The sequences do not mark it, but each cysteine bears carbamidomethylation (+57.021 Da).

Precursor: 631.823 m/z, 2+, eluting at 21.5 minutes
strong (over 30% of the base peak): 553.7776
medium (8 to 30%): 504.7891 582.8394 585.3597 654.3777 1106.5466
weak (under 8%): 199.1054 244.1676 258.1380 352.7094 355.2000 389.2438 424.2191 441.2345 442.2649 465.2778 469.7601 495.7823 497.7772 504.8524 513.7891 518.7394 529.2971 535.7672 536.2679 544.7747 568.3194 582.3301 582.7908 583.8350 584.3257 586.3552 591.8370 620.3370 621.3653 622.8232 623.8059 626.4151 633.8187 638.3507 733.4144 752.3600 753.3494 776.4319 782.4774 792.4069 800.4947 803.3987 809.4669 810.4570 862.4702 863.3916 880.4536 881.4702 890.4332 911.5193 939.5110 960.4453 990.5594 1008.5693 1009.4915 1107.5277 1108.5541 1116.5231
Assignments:
* 389.2438 = y3 +LEK
* 585.3597 = y5 +PV
* 752.3600 = y6 +S[Phospho]
* 880.4536 = y7 +K
* 1009.4915 = y8 +E
* 1106.5466 = y9 +P
* 553.7776 = y9^2
* 1116.5231 = b10
* 654.3777 = y6-H3PO4
* 782.4774 = y7-H3PO4
* 911.5193 = y8-H3PO4
* 1008.5693 = y9-H3PO4
* 504.7891 = y9-H3PO4^2
* 544.7747 = y9-H2O^2
* 776.4319 = b8-H3PO4
* 582.8394 = precursor-H3PO4^2
* 622.8232 = precursor-H2O^2
* 355.2000 = int PEK
Putative peptide: GVPEKS[Phospho]PVLEK [confident, 99%]
Elemental formula: C53H92N13O20P
Theoretical neutral mass: 1261.6319 Da
Share of listed intensity explained: 66%
Bond coverage: 7 of 10
Protein's organism: Homo sapiens
Neutral mass: 1261.631 Da

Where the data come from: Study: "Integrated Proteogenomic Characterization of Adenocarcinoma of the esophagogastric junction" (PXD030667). Biological source: Homo sapiens. Proteolysis: trypsin. Measured on autoflex.